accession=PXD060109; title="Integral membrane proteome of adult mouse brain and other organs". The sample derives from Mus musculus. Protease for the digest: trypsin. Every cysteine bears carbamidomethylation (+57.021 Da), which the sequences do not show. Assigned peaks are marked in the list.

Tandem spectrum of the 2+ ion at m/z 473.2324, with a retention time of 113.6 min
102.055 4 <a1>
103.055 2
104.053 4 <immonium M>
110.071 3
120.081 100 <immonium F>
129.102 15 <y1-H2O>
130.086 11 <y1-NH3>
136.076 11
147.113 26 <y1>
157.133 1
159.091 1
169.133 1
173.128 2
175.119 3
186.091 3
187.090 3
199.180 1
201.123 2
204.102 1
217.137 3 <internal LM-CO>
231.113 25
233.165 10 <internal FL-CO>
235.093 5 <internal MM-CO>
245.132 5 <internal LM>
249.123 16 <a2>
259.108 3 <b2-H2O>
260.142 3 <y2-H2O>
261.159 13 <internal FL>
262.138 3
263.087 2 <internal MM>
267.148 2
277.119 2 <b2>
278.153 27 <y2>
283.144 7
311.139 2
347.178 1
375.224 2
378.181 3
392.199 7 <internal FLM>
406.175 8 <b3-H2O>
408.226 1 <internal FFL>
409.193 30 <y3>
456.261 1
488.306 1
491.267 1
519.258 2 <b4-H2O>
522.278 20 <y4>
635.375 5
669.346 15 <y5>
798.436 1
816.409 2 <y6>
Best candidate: EFFLMMK, very strong
Modifications: none
Chemical formula: C45H68N8O10S2
Monoisotopic mass: 944.4500 Da
Precursor mass error: +0.3 ppm
Species: Mus musculus
Order not fixed by the main ion series: none
Looks chimeric with: FYFLLDK (2+), giving y2 262.138, b2 311.139, y3 375.224, y4 488.306, y5 635.375, y6 798.436